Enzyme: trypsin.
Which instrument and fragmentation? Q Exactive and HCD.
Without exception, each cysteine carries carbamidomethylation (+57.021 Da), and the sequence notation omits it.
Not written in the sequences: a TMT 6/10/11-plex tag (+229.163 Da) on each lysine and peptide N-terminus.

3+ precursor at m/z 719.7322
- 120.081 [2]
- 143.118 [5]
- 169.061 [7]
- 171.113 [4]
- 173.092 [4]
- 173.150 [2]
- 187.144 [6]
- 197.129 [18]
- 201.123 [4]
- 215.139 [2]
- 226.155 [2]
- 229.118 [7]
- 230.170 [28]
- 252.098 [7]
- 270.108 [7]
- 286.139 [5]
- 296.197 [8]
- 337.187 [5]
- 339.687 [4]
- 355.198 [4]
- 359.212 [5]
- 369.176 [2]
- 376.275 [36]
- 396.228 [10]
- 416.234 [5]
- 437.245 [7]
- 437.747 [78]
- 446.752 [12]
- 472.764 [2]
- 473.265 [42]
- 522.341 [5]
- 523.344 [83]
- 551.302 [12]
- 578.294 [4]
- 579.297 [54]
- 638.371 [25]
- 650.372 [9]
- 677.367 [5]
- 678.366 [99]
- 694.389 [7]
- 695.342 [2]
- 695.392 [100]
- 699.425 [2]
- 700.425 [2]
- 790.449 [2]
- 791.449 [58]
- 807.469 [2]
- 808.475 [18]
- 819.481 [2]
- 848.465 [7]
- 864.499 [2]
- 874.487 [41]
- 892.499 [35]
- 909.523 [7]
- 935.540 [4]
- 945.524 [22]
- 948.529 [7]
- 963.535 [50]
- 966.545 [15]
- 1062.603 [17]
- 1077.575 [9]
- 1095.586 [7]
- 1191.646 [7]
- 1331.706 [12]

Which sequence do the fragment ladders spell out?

Precursor m/z 719.7322, charge 3+, neutral mass 2156.175 Da.

y ladder (C-terminus first), start = water + proton (19.018):
y1 376.275: +357.257 = K(+229.16)
y2 523.344: +147.069 = F
y3 638.371: +115.027 = D
y4 695.392: +57.021 = G
y5 808.475: +113.083 = L/I
y6 909.523: +101.048 = T
y7 966.545: +57.022 = G
y8 1095.586: +129.041 = E
Delta mass, final y ion to intact peptide (MH+): 1061.60 = an unresolved gap

b fragments, read from the N-terminus, starting with one proton (1.007):
b1 359.212: +358.205 = E with the terminal +229.16
b2 416.234: +57.022 = G
b3 579.297: +163.063 = Y
b4 678.366: +99.069 = V
b5 791.449: +113.083 = L/I
b6 892.499: +101.050 = T
b7 963.535: +71.036 = A
b8 1062.603: +99.068 = V
b9 1191.646: +129.043 = E

The peptide comes out as EGYVLTAVEGTIGDFK, calculated mass 2156.177 Da. Caveat: nothing in these steps tells L from I.

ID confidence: 99%
Fragment assignments:
120.08  imm. F
143.12  int AV-CO
171.11  int AV
173.09  int TA
187.14  int LT-CO
197.13  int LT-H2O
201.12  int VE-CO
215.14  int LT
229.12  int VE
230.17  whole tag
286.14  int VEG
339.69  y4-NH3++
359.21  b1+
376.28  y1+
396.23  y5-NH3++
416.23  b2+
446.75  y6-NH3++
523.34  y2+
551.30  a3+
579.30  b3+
638.37  y3+
650.37  a4+
678.37  b4+
695.39  y4+
791.45  b5+
808.48  y5+
864.50  a6+
874.49  b6-H2O+
892.50  b6+
909.52  y6+
935.54  a7+
945.52  b7-H2O+
948.53  y7-H2O+
963.54  b7+
966.55  y7+
1062.60  b8+
1077.58  y8-H2O+
1095.59  y8+
1191.65  b9+
1331.71  b11-H2O+